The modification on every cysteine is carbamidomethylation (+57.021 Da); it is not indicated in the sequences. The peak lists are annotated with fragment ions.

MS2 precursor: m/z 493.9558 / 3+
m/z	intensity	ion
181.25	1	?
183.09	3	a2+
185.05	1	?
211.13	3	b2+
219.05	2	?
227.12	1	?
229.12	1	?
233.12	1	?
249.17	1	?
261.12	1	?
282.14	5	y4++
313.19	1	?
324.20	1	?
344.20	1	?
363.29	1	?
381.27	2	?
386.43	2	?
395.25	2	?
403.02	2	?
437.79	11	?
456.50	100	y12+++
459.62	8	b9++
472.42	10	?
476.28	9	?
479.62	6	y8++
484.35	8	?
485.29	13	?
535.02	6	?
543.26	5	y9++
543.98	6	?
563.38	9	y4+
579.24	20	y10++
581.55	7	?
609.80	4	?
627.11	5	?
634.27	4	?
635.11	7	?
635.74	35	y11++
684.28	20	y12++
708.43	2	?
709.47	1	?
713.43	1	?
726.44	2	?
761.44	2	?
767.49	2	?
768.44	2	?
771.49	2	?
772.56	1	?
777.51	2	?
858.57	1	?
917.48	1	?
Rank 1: LPLAQVSAHPWVR[Label:13C(6)], very strong
PTMs: a heavy SILAC label on R13
Mass error: +0.2 ppm
Intensity explained: 63%
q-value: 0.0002
Protein: Aurora kinase B (AURKB, Q96GD4)
Residues: 316-328
Residues whose order the peaks leave open: V6-H9, P10-R13

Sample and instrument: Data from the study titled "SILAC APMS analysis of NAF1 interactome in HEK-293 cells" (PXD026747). The material is from Homo sapiens. Experimental condition: strain: Flp-In T-REx 293; material: cells; time: 3 h induction. Cleavage enzyme: trypsin. The instrument was LTQ Orbitrap Elite. Expect fragment mass errors of up to 0.5 m/z.